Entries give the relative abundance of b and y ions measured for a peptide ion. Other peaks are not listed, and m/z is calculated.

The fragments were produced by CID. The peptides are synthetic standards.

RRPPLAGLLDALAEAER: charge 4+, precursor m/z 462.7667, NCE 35
157.1084 5 b2++
175.1190 37 y1
188.1030 1 y3++
205.6348 1 b3++
207.4712 1 b5+++
252.6243 22 y4++
254.1611 2 b4++
288.1428 334 y5++
304.1616 113 y2
310.7032 1 b5++
313.2095 1 b2
325.5468 9 b9+++
344.6848 137 y6++
346.2217 2 b6++
363.8891 19 b10+++
375.1987 354 y3
380.2034 29 y7++
387.5681 289 b11+++
410.2623 171 b3
431.2745 30 b8++
437.7169 13 y8++
487.8165 41 b9++
494.2589 2 y9++
504.2412 672 y4
507.3150 3 b4
545.3300 135 b10++
550.8010 1 y10++
558.6493 61 b16+++
575.2784 794 y5
579.3117 1 y11++
580.8486 949 b11++
620.3991 1 b5
637.3906 999 b12++
671.3723 2 y13++
672.9092 228 b13++
688.3624 53 y6
691.4362 1 b6
737.4304 51 b14++
759.3995 4 y7
772.9490 4 b15++
837.4703 1 b16++
874.4265 2 y8

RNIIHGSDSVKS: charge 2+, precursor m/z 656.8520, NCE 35
234.1448 55 y2
271.1513 7 b2
333.2133 10 y3
340.1665 3 y7++
346.2036 4 b6++
384.2354 41 b3
389.7196 15 b7++
420.2453 80 y4
447.2330 186 b8++
465.2380 7 y9++
490.7491 167 b9++
497.3195 204 b4
521.7800 5 y10++
535.2722 34 y5
540.2833 193 b10++
578.8015 25 y11++
604.3307 999 b11++
622.3043 38 y6
634.3784 443 b5
679.3257 101 y7
691.3998 31 b6
778.4318 29 b7
816.3846 134 y8
893.4588 260 b8
929.4687 22 y9
980.4908 50 b9
1042.5527 6 y10
1079.5592 450 b10
1156.5957 9 y11
1207.6542 3 b11

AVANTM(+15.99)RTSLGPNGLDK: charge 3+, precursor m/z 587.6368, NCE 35
171.1128 26 b2
216.6263 3 y4++
242.1499 21 b3
262.1397 6 y2
273.6477 6 y5++
322.1741 36 y6++
350.6848 28 y7++
356.1928 7 b4
375.2238 2 y3
380.6922 13 b7++
407.2269 52 y8++
431.2160 39 b8++
432.2453 17 y4
457.2405 27 b5
474.7320 84 b9++
531.2740 234 b10++
546.2882 17 y5
559.7848 240 b11++
579.3173 113 y11++
604.2759 3 b6
608.3112 12 b12++
643.3409 212 y6
652.8350 61 y12++
665.3326 29 b13++
700.3624 296 y7
703.3588 66 y13++
750.3854 17 b15++
760.3770 155 b7
760.3803 155 y14++
795.8989 999 y15++
807.8989 23 b16++
813.4465 121 y8
845.4330 12 y16++
861.4247 13 b8
900.4785 35 y9
948.4567 41 b9
1001.5262 5 y10
1061.5408 11 b10
1118.5623 9 b11
1329.6580 1 b13

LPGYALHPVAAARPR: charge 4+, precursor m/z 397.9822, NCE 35
143.4291 3 y3+++
167.1082 3 y4+++
175.1190 9 y1
211.1441 65 b2
214.4662 2 y6+++
247.4890 3 y7+++
250.1586 3 y4++
268.1656 6 b3
272.1717 6 y2
279.8400 181 y8+++
285.6772 10 y5++
321.1957 24 y6++
325.5263 21 y9+++
363.2209 52 y10+++
376.7081 139 b7++
386.9000 56 y11+++
419.2563 382 y8++
425.2345 4 b8++
431.2289 6 b4
441.2544 44 y12+++
460.2616 999 y13+++
472.2700 7 b14+++
487.7858 100 y9++
499.3099 1 y4
502.2660 40 b5
510.2873 4 b10++
544.3278 49 y10++
545.8058 18 b11++
570.3470 5 y5
579.8464 53 y11++
581.3244 2 b12++
615.3501 22 b6
641.3842 3 y6
661.3780 38 y12++
689.8887 35 y13++
738.4152 1 y14++
740.4526 1 y7
752.4090 26 b7
837.5054 1 y8

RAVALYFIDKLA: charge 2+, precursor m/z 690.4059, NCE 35
203.1390 15 y2
327.2139 23 b3
331.2340 64 y3
398.2510 33 b4
411.2371 13 b7++
446.2609 30 y4
467.7791 27 b8++
491.7840 3 y8++
511.3351 106 b5
559.3450 37 y5
589.3400 65 b10++
612.3553 18 y11++
645.8821 999 b11++
674.3984 195 b6
706.4134 26 y6
821.4669 194 b7
869.4767 16 y7
934.5509 393 b8
982.5608 3 y8
1049.5779 320 b9
1177.6729 165 b10
1223.7035 4 y11

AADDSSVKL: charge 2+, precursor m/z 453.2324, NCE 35
132.1019 44 y1
143.0815 161 b2
223.6523 3 y4++
258.1085 91 b3
260.1969 303 y2
267.1683 12 y5++
324.6818 3 y6++
359.2653 52 y3
373.1354 137 b4
382.1953 42 y7++
387.6851 106 b8++
417.7138 55 y8++
446.2973 4 y4
460.1674 59 b5
533.3293 177 y5
547.1995 38 b6
646.2679 337 b7
648.3563 213 y6
763.3832 999 y7
774.3629 330 b8
834.4203 79 y8

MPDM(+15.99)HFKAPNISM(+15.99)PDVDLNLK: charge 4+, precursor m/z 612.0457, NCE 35
229.1005 32 b2
244.1656 18 y4++
260.1969 20 y2
314.6145 12 b5++
325.4789 14 b8+++
344.1275 23 b3
351.2133 33 y6++
374.2398 27 y3
388.1487 29 b6++
395.8442 24 b10+++
452.1962 27 b7++
457.2531 715 y8++
462.5495 68 b12+++
487.3239 83 y4
487.7148 83 b8++
491.1629 60 b4
511.5613 645 b13+++
530.7708 208 y9++
536.2411 80 b9++
543.9122 33 b14+++
557.6309 29 y15+++
574.2868 140 y10++
582.2546 698 b15+++
602.3508 472 y5
606.6537 17 y16+++
628.2218 42 b5
649.8046 141 b11++
652.3400 50 y17+++
653.6197 64 b17+++
691.3144 38 b18+++
693.3207 234 b12++
701.3518 607 y18+++
701.4192 607 y6
736.3767 48 y13++
739.6942 83 y19+++
766.8384 999 b13++
767.0234 999 b20+++
771.8953 97 y14++
772.0450 97 y20+++
815.3647 14 b14++
816.4462 91 y7
872.8782 178 b15++
903.3851 25 b7
909.4769 19 y16++
913.4989 877 y8
974.4222 11 b8
1036.4679 3 b18++
1060.5343 26 y9
1071.4750 6 b9
1093.4894 11 b19++
1147.5664 5 y10
1150.0314 1 b20++
1185.5179 1 b10
1542.7832 2 y14